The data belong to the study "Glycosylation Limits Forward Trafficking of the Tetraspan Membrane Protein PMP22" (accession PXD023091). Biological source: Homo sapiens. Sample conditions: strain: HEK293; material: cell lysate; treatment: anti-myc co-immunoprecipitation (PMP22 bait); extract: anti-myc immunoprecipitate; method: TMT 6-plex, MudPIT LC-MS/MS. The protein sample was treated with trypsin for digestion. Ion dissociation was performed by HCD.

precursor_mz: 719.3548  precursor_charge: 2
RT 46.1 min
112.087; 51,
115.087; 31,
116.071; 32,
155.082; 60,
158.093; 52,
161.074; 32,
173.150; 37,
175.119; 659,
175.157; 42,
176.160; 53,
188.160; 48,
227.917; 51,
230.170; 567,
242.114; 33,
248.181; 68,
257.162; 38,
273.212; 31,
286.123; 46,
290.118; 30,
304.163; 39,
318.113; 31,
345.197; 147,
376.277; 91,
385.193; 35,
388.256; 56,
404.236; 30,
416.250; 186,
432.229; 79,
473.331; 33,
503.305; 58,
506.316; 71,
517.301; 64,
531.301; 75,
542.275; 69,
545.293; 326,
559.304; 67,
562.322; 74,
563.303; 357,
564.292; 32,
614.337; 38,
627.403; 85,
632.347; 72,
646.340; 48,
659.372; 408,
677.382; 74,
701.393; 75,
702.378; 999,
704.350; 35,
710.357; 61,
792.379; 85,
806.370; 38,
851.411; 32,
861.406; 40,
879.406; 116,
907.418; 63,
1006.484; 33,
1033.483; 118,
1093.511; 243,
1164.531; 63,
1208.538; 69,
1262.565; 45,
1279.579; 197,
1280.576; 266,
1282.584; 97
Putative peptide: (tmt)-DSVTC(cam)SPGMVR - 99%
Mods: a TMT 6/10/11-plex tag on the N-terminus and carbamidomethylation on C5; Calculated mass: 1436.6955 Da; Error: -0.3 ppm; Backbone bonds with an ion: 9 of 10; Protein match: DnaJ homolog subfamily C member 1 (DNAJC1, Q96KC8); Location: 376-386; Protein's organism: Homo sapiens; Measured neutral mass: 1436.695 Da; Residues whose order the peaks leave open: P7-G8
Peaks accounted for: y1 at 175.119, y5 at 559.304, y6 at 646.340, y7 at 806.370, y8 at 907.418, y9 at 1006.484, y10 at 1093.511, b1 at 345.197, b2 at 432.229, b3 at 531.301, b4 at 632.347, b5 at 792.379, b6 at 879.406, b8 at 1033.483, b9 at 1164.531, y1-NH3 at 158.093, y2-NH3 at 257.162, y5-NH3 at 542.275, b4-H2O at 614.337, b6-H2O at 861.406, a2 at 404.236, a3 at 503.305, a6 at 851.411, precursor-H2O^2 at 710.357, int(SPG) at 242.114, int(PGM) at 286.123, int(PGMV) at 385.193, immonium R-NH3 at 112.087, cleaved tag at 230.170